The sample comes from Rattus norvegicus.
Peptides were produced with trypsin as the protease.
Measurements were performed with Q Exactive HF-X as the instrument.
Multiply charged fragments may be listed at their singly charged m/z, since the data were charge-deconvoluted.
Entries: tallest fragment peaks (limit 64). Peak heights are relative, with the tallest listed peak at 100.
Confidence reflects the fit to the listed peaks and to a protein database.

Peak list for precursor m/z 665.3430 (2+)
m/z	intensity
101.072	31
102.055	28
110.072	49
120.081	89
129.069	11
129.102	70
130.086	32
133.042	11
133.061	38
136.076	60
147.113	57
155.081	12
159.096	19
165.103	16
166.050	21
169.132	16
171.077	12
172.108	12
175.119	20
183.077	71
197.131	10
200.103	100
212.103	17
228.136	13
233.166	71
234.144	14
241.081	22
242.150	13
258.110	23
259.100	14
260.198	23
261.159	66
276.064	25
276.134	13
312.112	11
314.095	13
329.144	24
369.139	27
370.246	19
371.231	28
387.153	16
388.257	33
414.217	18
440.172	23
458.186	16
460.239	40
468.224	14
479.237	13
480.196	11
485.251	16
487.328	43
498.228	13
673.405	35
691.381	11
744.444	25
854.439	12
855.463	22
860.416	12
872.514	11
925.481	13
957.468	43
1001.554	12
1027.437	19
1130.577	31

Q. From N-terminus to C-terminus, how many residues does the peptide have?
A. A total of 11 residues.

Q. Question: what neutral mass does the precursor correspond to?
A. (m/z − 1.00728) × 2 = 1328.671 Da.

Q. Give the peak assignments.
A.
200.103  b2+
183.077  b2-NH3+
129.102  y1-H2O+
147.113  y1+
487.328  y4+
673.405  y5+
388.257  y3+
130.086  y1-NH3+
1130.577  y9+
101.072  Q immonium
102.055  E immonium
371.231  y3-NH3+
369.139  int QEE-H2O
744.444  y6+
329.144  b3+
440.172  b4-H2O+
260.198  y2+
855.463  y7-NH3+
370.246  y3-H2O+
414.217  int WVQ
458.186  b4+
485.251  int QAWV
387.153  int QEE
1001.554  y8+
172.108  a2+
872.514  y7+

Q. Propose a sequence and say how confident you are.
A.
* AQEEQAWVQLK (0.99)

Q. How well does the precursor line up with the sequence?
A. The calculated m/z is 665.3435, so the error is -0.8 ppm.

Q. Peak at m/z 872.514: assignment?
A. Ion y7+ is the peak at m/z 872.514: the last 7 residues (QAWVQLK), charge 1+.

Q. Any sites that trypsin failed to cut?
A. Zero.